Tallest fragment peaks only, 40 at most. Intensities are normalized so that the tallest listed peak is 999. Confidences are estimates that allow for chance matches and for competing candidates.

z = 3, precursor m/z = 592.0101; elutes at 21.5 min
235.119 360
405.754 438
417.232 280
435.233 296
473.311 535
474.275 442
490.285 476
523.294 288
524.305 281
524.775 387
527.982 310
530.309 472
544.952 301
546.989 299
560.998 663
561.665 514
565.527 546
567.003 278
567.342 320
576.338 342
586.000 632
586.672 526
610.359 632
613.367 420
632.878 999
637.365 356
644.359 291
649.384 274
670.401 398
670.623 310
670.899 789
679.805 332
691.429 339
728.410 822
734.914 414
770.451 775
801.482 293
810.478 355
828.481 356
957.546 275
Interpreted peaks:
  235.119 b2
  417.232 b4-H2O
  435.233 b4
  473.311 y5
  474.275 y9++
  530.309 int. PPVVH
  586.000 p-H2O+++
  610.359 y6
  613.367 y12-NH3++
  670.401 y13++
  728.410 b7
  734.914 b14-H2O++
  770.451 y15++
  810.478 y8
Call: HPSLPPVVHTVHGKVLG (prob. 90%)
Mods: none; Chemical formula: C82H132N24O20; Explained intensity: 39%; Protein match: Liver carboxylesterase 1 (Ces1, Q8VCC2); Location: 19-35; Measured neutral mass: 1773.008 Da

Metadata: This one is from Mus musculus. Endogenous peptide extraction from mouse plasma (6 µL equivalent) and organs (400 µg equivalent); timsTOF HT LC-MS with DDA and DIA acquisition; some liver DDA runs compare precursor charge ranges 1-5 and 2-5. Sample conditions: material: liver; extract: endogenous peptide extract. The experiment did not involve protease digestion of the sample. Spectra were acquired on timsTOF HT.